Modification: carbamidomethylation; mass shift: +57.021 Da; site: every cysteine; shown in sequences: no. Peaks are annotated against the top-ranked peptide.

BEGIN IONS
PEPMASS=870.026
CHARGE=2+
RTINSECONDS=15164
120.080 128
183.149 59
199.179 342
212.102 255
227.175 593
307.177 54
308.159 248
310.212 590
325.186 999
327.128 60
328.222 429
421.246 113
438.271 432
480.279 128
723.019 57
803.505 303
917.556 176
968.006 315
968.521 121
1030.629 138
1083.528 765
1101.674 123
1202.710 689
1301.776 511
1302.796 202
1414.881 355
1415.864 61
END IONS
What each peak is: 199.179: internal IL-CO | 212.102: b2 | 227.175: internal IL | 307.177: b3-H2O | 308.159: b3-NH3 | 325.186: b3 | 421.246: b4-NH3 | 438.271: b4 | 480.279: y4 | 803.505: y7 | 917.556: y8 | 1030.629: y9 | 1101.674: y10 | 1202.710: y11 | 1301.776: y12 | 1414.881: y13
Likeliest peptide: NPILVTALNPIIGYLK (99%)
Monoisotopic mass: 1738.0393 Da; Explained intensity: 66%; Backbone bonds with an ion: 9 of 15; Source protein: Fumarate hydratase class II (fumC-I, Q88PA6)

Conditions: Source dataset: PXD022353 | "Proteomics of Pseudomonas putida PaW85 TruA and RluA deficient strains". Material from Pseudomonas putida KT2440 was analysed. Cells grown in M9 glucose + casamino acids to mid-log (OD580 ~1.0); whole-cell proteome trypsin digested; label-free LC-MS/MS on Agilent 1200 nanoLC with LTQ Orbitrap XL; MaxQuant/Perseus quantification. Experimental condition: strain: PaW85 (KT2440 isogenic); material: whole cells; genotype: wild type; medium: M9 glucose + casamino acids; time: mid-log phase. Protease for the digest: trypsin. Acquired on LTQ Orbitrap XL.